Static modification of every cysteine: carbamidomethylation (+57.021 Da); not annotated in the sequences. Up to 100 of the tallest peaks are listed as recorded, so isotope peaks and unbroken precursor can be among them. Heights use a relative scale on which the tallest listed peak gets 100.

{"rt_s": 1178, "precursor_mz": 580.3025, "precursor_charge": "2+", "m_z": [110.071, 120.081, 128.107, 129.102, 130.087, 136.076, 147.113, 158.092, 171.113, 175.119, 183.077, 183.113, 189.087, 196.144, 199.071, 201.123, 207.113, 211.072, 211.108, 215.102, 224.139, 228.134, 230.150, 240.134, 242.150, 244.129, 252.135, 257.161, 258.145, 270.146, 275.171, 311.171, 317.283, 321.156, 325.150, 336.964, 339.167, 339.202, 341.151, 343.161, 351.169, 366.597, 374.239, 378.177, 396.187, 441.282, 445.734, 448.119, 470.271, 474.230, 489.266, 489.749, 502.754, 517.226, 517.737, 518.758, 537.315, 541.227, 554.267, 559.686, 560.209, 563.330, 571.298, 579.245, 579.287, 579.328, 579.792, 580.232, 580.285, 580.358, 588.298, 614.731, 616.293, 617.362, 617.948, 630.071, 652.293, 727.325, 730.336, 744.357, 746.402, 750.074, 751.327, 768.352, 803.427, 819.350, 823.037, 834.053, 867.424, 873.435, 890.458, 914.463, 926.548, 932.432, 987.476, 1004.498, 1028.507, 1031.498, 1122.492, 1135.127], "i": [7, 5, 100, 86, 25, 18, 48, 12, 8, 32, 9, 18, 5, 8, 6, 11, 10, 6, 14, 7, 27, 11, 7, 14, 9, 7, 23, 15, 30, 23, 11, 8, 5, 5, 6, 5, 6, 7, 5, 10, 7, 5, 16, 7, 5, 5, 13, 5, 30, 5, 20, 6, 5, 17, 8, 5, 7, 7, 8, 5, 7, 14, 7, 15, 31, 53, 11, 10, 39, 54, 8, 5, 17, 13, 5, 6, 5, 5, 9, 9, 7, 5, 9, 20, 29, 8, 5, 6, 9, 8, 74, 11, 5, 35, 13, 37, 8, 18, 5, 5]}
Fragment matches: 128.107 a1, 129.102 y1-H2O, 130.087 y1-NH3, 147.113 y1, 215.102 DV internal, 228.134 VQ internal, 242.150 a2, 244.129 KD internal, 252.135 b2-H2O, 257.161 y2-H2O, 258.145 y2-NH3, 270.146 b2, 275.171 y2, 339.167 b3-H2O, 343.161 DVQ internal, 374.239 y3, 396.187 b4-H2O, 445.734 y8²⁺, 489.266 y4, 502.754 y9²⁺, 571.298 precursor-H2O²⁺, 617.362 y5, 746.402 y6, 768.352 b7-H2O, 803.427 y7, 867.424 b8-H2O, 873.435 y8-NH3, 890.458 y8, 987.476 y9-NH3, 1004.498 y9
Peptide call: [+42.0106]-LNSGEKDVQK
Confidence in the match: firm
Lower-ranked matches: none in contention
Modified residues: acetylation on the N-terminus
Theoretical neutral mass: 1158.5881 Da
Explained intensity: 46%
Source protein: Semenogelin-2 (SEMG2, Q02383)
Protein positions: 418-427
Neutral mass: 1158.590 Da

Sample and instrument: The sample derives from Homo sapiens. Sample details: clinical group: histologically normal; time: adult; material: prostate; extract: SDS-PAGE gel protein fractionation; method: gel fractionation, LTQ Orbitrap Elite; fraction: 22. Digest: trypsin. Acquired with HCD fragmentation.